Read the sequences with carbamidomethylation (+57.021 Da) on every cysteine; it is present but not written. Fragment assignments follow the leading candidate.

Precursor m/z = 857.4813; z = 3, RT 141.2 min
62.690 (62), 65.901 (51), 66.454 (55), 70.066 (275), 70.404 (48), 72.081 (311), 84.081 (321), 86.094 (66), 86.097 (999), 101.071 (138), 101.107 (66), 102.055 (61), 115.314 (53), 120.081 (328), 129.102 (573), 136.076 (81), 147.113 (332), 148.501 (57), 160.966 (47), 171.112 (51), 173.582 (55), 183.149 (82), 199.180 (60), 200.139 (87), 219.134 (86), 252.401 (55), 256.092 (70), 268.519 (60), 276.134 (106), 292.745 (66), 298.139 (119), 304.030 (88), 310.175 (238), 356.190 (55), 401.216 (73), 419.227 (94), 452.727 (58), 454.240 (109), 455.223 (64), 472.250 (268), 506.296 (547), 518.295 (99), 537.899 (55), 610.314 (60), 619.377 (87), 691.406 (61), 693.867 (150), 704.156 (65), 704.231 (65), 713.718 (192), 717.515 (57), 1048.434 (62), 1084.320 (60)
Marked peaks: 147.113 [y1 +K], 310.175 [y2 +Y], 506.296 [y4 +PV], 619.377 [y5 +I], 200.139 [b2 +KA], 401.216 [b4 +NS], 472.250 [b5 +A], 129.102 [y1-H2O], 454.240 [b5-H2O], 455.223 [b5-NH3], 101.107 [a1], 276.134 [int FQ], 298.139 [int PAE], 70.066 [immonium P], 72.081 [immonium V], 84.081 [immonium K-NH3], 86.097 [immonium L/I], 101.071 [immonium Q], 102.055 [immonium E], 120.081 [immonium F], 136.076 [immonium Y]
Peptide candidates:
1) KANSAPAEFQPLDLLDKLIPVYK - 0.90
PTMs: none | Elemental formula: C120H192N28O34 | Calculated monoisotopic mass: 2569.4156 Da | Mass error: +2.5 ppm | Explained intensity: 70% | Backbone bonds with an ion: 7 of 22 | Protein match: 5-methyltetrahydropteroyltriglutamate--homocysteine S-methyltransferase (CNAG_01890, J9VXF1) | Species: Cryptococcus neoformans | Measured neutral mass: 2569.422 Da | Order not shown by the fragments: K1-A2, N3-S4, P6-L18, P20-V21

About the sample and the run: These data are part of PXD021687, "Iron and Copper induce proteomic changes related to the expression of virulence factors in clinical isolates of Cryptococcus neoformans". Taxonomy: Cryptococcus neoformans VNI. Cells were broken by bead beating in lysis buffer and the cytoplasmic extract was cleaned on a concentrator gel. Proteins were reduced, alkylated and digested in-gel with trypsin. Label-free nanoLC-MS/MS was run on an EASY-nLC1000 with a Q Exactive HF. The sample: strain: clinical isolate 2807 (VNI); material: cytoplasmic protein extract of yeast cells; medium: minimal medium. Protein digestion was performed with trypsin. The mass spectrometer was Q Exactive HF.